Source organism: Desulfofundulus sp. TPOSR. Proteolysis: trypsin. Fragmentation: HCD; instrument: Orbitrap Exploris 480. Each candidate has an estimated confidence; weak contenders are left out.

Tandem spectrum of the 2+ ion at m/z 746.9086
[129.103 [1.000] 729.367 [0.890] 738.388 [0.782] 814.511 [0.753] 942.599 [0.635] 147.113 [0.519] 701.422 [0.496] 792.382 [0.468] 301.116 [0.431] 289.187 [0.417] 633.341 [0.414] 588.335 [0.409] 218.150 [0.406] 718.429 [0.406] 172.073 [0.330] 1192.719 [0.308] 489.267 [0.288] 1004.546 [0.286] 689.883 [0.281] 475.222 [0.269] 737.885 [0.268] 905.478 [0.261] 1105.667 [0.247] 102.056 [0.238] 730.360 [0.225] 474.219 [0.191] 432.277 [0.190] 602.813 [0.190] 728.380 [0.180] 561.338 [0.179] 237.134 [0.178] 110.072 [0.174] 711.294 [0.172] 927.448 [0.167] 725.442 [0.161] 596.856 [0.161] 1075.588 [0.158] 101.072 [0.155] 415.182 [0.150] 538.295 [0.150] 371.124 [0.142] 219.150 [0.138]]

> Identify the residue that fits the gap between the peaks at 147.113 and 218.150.
The difference is 71.037, which corresponds to alanine (A), residue mass 71.037.

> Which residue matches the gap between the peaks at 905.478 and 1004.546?
The difference is 99.068, which corresponds to valine (V), residue mass 99.068.

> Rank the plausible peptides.
NGESYKIIVAEAAK
Confidence: 99%

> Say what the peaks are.
imm. E 102.056
y1-H2O+ 129.103
y1+ 147.113
b2+ 172.073
y2+ 218.150
y3+ 289.187
b3+ 301.116
b4-NH3+ 371.124
y5+ 489.267
b10++ 538.295
y6+ 588.335
y11++ 596.856
b11++ 602.813
y13++ 689.883
y7+ 701.422
prec-NH3++ 738.388
b7+ 792.382
y8+ 814.511
b8+ 905.478
y9+ 942.599
b9+ 1004.546
b10+ 1075.588
y10+ 1105.667

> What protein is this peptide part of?
Adenylyl-sulfate reductase subunit alpha (aprA, A0A6N7ITY8, Desulfofundulus thermobenzoicus), residues 134 to 147; number of other genes with the same peptide: 2.

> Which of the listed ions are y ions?
y1, y2, y3, y5, y6, y7, y8, y9, y10, y11 and y13.

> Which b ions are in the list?
b2, b3, b7, b8, b9, b10 and b11.

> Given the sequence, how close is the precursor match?
Compared with the calculated m/z (746.9039), the error amounts to +6.3 ppm.